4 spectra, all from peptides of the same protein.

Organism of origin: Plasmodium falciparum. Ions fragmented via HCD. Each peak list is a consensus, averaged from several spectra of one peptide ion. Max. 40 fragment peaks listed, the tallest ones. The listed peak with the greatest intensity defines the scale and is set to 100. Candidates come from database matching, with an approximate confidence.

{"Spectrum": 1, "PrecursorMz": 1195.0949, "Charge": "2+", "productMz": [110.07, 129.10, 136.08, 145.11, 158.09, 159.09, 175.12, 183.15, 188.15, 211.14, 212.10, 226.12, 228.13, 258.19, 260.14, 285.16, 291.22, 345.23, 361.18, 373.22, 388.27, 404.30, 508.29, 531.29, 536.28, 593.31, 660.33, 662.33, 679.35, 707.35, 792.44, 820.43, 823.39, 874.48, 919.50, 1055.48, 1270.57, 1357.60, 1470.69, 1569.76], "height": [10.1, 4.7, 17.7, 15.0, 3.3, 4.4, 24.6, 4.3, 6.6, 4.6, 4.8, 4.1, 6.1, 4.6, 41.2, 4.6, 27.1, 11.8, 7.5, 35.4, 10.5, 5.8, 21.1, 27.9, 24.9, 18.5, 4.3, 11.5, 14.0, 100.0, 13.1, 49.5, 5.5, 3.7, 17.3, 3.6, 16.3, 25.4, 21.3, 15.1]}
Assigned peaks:
y1 175.12
y3 361.18
y5 531.29
y6 660.33
y7 823.39
y9 1055.48
y12 1270.57
y13 1357.60
y14 1470.69
y15 1569.76
b1 260.14
b2 373.22
b3 536.28
b4 593.31
b5 707.35
b6 820.43
b7 919.50
y1-NH3 158.09
a2 345.23
a3 508.29
a5 679.35
a6 792.44
int(NI) 228.13
int(GNI) 285.16
imm. Y 136.08
intact tag 145.11
Proposed peptide: (+144.10)-DLYGNIVLSGGTTMYEGIGER (confidence 99%)

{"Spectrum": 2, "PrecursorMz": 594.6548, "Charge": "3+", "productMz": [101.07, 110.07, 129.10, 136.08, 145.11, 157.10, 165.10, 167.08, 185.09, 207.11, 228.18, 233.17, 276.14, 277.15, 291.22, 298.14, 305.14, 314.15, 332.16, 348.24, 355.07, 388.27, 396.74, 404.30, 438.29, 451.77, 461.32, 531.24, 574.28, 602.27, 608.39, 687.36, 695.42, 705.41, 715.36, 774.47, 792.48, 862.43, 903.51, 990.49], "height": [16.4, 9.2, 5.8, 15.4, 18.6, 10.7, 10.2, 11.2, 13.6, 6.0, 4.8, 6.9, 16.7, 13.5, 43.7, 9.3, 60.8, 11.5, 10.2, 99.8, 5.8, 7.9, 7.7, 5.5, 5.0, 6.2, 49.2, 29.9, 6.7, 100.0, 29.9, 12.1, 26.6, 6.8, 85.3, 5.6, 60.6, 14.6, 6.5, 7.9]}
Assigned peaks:
y1 291.22
y2 348.24
y3 461.32
y4 608.39
y5 695.42
y6 792.48
y6++ 396.74
b1 305.14
b3 531.24
b4 602.27
b5 715.36
b6 862.43
b7 990.49
y6-H2O 774.47
y7-NH3 903.51
y7-H2O++ 451.77
a1 277.15
a4 574.28
a5 687.36
int(PS-CO) 157.10
int(PS-H2O) 167.08
int(PS) 185.09
int(FQ) 276.14
int(PEA) 298.14
int(PSF-H2O) 314.15
int(PSF) 332.16
imm. Q 101.07
intact tag 145.11
Proposed peptide: (+144.10)-C(+57.02)PEALFQPSFLGK(+144.10) (confidence 99%)

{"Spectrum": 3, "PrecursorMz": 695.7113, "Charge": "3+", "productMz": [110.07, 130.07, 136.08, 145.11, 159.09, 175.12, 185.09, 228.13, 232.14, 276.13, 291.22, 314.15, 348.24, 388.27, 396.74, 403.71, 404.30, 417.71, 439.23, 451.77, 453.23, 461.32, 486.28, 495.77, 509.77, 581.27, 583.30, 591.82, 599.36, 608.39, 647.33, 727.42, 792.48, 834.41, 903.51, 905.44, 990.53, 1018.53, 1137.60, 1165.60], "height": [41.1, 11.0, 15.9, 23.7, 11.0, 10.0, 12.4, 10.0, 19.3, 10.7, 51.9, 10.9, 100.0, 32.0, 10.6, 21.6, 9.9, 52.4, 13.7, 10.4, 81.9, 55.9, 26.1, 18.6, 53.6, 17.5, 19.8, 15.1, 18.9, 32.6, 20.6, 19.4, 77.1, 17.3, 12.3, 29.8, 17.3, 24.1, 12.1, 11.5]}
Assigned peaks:
y1 291.22
y2 348.24
y3 461.32
y4 608.39
y6 792.48
y6++ 396.74
b5 834.41
b5++ 417.71
b6 905.44
b6++ 453.23
b7 1018.53
b7++ 509.77
b8 1165.60
b8++ 583.30
b9++ 647.33
y7-NH3 903.51
y7-H2O++ 451.77
a7 990.53
a8 1137.60
int(PS) 185.09
int(FQ) 276.13
intact tag 145.11
Proposed peptide: (+144.10)-FRC(+57.02)PEALFQPSFLGK(+144.10) (confidence 99%)

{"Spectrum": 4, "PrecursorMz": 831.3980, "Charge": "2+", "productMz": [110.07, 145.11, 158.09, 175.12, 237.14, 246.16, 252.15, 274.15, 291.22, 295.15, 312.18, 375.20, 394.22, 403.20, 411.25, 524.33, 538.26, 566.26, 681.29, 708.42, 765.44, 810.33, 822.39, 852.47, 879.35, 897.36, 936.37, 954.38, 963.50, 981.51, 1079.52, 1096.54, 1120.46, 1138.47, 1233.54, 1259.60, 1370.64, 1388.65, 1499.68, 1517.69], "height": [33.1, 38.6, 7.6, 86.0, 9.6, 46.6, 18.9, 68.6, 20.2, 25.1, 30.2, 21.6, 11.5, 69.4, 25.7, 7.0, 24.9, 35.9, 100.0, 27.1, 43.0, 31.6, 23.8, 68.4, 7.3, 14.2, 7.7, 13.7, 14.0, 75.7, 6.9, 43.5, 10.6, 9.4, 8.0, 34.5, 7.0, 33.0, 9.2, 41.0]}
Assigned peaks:
y1 175.12
y2 312.18
y3 411.25
y4 524.33
y6 708.42
y7 765.44
y8 852.47
y9 981.51
y10 1096.54
y11 1259.60
y12 1388.65
b1 274.15
b2 403.20
b3 566.26
b4 681.29
b5 810.33
b6 897.36
b7 954.38
b9 1138.47
y1-NH3 158.09
y2-NH3 295.15
y3-NH3 394.22
y9-H2O 963.50
y10-NH3 1079.52
y12-H2O 1370.64
b6-H2O 879.35
b7-H2O 936.37
b9-H2O 1120.46
b10-H2O 1233.54
a1 246.16
a2 375.20
a3 538.26
prec-H2O++ 822.39
int(VH) 237.14
imm. H 110.07
intact tag 145.11
Proposed peptide: (+144.10)-EEYDESGPSIVHR (confidence 99%)

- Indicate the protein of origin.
  Actin-1 (ACT1, Q8I4X0).

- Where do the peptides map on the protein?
  FRCPEALFQPSFLGK (256-270), CPEALFQPSFLGK (258-270), DLYGNIVLSGGTTMYEGIGER (293-313), EEYDESGPSIVHR (361-373).

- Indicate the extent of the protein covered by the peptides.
  13% (49 of 376 residues).